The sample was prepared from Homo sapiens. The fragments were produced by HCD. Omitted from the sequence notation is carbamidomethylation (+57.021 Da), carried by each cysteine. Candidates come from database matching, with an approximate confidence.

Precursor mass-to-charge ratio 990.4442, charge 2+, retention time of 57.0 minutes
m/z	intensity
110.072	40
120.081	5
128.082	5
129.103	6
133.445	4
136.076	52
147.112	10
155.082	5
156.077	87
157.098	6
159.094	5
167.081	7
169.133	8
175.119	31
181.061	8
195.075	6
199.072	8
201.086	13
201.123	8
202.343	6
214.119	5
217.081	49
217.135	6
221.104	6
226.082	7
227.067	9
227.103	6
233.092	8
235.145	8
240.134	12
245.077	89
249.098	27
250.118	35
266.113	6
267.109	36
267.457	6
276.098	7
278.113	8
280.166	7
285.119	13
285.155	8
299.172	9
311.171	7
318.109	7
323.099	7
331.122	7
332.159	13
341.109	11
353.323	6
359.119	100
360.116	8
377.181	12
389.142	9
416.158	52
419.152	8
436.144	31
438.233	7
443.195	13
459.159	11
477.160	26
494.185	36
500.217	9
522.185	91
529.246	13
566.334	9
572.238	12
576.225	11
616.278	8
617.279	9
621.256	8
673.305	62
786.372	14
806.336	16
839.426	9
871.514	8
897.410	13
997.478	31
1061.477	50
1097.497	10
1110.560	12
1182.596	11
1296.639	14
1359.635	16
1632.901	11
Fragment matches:
156.077	y1 +H
285.119	y2 +E
416.158	y3 +M
529.246	y4 +I
616.278	y5 +S
673.305	y6 +G
786.372	y7 +L
1061.477	y9 +M(+15.99)Q
1359.635	y12 +NAI
245.077	b2 +DE
359.119	b3 +N
522.185	b4 +Y
621.256	b5 +V
806.336	b7 +NA
267.109	y2-H2O
897.410	y8-NH3
997.478	y9-CH4SO
1110.560	y10-CH4SO
227.067	b2-H2O
341.109	b3-H2O
217.081	a2
331.122	a3
494.185	a4
201.123	int. SI
214.119	int. VN
250.118	int. NY-CO
278.113	int. NY
285.155	int. VNA
299.172	int. NAI
377.181	int. NYV
110.072	imm H
136.076	imm Y
Putative peptide: DENYVNAIM(+15.99)QLGSIMEH, probability 99%
Modifications: oxidation on M9
Formula: C83H130N22O30S2
Theoretical neutral mass: 1978.8765 Da
Mass error: -1.3 ppm
Backbone bonds with an ion: 13 of 16
Organism: Homo sapiens
Order not fixed by the main ion series: D1-E2, N6-A7, M9-Q10